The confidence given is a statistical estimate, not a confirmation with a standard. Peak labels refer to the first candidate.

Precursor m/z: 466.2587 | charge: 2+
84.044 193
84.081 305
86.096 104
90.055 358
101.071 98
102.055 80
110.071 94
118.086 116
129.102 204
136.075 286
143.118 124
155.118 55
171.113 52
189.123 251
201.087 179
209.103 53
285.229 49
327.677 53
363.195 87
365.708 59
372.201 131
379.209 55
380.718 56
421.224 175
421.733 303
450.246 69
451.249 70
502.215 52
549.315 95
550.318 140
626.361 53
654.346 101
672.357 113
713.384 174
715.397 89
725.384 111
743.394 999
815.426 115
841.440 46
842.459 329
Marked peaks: y1 at 90.055, y2 at 189.123, b6 at 672.357, b7 at 743.394, b7++ at 372.201, b8 at 842.459, b8++ at 421.733, y2-H2O at 171.113, b6-H2O at 654.346, b6-H2O++ at 327.677, b7-H2O at 725.384, b7-H2O++ at 363.195, a3 at 285.229, a7 at 715.397, AE internal at 201.087, imm E-H2O at 84.044, imm K-NH3 at 84.081, imm L/I at 86.096, imm E at 102.055
Putative peptide: KIAEETAVA
Match probability: 90%
Error: +0.7 ppm
Share of listed intensity explained: 64%
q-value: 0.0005
Protein: Golgin subfamily A member 1 (GOLGA1, Q92805)
Organism: Homo sapiens

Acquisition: The sample was taken from Homo sapiens. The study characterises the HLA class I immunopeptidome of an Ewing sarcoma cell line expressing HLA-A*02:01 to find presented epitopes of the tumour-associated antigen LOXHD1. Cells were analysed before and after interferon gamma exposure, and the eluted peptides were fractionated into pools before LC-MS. Sample conditions: run type: fraction series; strain: SK-N-MC expressing HLA-A*02:01; material: cells; health: Ewing sarcoma; treatment: interferon gamma; dose: 100 IU/mL; time: 24 h; extract: HLA class I peptides (bb7.2 immunoprecipitation); fraction: 10. No digest: the peptides were measured without adding a protease. Instrument used: Orbitrap Fusion. Fragmentation used: HCD.